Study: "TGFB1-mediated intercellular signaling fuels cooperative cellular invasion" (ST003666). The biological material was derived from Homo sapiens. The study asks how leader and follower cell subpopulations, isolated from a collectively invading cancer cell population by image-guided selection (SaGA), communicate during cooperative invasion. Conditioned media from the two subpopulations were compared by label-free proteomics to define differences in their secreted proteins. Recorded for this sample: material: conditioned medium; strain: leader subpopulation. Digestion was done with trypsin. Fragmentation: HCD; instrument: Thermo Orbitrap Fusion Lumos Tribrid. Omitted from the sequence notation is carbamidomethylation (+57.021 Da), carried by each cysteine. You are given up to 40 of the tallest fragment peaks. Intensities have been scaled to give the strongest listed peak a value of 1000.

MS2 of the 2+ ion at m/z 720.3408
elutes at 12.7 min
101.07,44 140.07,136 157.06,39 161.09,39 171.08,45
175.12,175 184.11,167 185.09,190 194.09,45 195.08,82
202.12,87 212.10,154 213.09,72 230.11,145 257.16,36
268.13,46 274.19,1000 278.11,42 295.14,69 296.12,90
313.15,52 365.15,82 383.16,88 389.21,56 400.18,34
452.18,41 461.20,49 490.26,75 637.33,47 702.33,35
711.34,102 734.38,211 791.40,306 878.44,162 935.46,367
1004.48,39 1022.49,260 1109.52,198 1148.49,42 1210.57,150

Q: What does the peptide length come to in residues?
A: A total of 14 residues.

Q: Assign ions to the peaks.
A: 175.12 -> y1 +R; 274.19 -> y2 +V; 389.21 -> y3 +D; 490.26 -> y4 +T; 637.33 -> y5 +F; 734.38 -> y6 +P; 791.40 -> y7 +G; 878.44 -> y8 +S; 935.46 -> y9 +G; 1022.49 -> y10 +S; 1109.52 -> y11 +S; 1210.57 -> y12 +T; 230.11 -> b2 +QT; 257.16 -> y2-NH3; 1004.48 -> y10-H2O; 212.10 -> b2-H2O; 213.09 -> b2-NH3; 313.15 -> b3-H2O; 400.18 -> b4-H2O; 1148.49 -> b12-H2O; 101.07 -> a1; 202.12 -> a2; 711.34 -> precursor-H2O²⁺; 461.20 -> int. PFTD

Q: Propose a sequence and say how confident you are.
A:
1. QTTSSGSGPFTDVR - confident, 99%

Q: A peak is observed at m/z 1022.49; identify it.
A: m/z: 1022.49 | Ion: y10 | Description: the last 10 residues (SGSGPFTDVR), charge 1+